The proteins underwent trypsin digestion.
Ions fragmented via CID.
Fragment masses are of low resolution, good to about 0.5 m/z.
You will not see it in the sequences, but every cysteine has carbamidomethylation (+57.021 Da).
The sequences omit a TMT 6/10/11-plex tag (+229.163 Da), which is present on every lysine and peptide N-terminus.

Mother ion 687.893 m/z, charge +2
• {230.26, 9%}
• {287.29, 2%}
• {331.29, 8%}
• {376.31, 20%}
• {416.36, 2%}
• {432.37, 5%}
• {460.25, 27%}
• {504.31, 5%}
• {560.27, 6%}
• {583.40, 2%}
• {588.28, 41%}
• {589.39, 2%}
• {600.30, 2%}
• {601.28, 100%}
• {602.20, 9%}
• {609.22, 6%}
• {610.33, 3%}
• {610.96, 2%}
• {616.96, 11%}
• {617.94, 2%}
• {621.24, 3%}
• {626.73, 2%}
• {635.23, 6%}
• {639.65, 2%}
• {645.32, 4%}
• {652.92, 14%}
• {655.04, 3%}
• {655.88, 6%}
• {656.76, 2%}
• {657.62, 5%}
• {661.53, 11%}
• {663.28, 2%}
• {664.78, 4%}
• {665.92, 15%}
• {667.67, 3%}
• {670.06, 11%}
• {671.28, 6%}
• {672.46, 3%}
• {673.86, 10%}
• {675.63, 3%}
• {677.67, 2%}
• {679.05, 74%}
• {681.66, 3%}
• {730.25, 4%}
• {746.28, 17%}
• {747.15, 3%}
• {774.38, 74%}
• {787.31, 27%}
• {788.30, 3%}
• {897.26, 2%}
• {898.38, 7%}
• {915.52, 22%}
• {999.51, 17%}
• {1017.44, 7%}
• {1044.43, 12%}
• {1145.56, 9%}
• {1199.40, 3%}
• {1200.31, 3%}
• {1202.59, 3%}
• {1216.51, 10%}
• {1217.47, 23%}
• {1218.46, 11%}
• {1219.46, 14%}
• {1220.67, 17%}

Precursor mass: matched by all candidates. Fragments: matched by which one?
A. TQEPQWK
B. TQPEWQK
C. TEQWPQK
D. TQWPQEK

TEQWPQK, listed as C. Match counts for b and y ions: 6 for A, 5 for B, 11 for C and 6 for D.

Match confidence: 99%
Assigned peaks:
ion	m/z
b1	331.29
y1	376.31
a2	432.37
b2	460.25
y2	504.31
a3	560.27
y3-H2O	583.40
b3	588.28
b3 isotope	589.39
y3	601.28
y3 isotope	602.20
parent-H2O++	679.05
b4	774.38
y4	787.31
y4 isotope	788.30
y5-NH3	898.38
y5	915.52
b6	999.51
y6	1044.43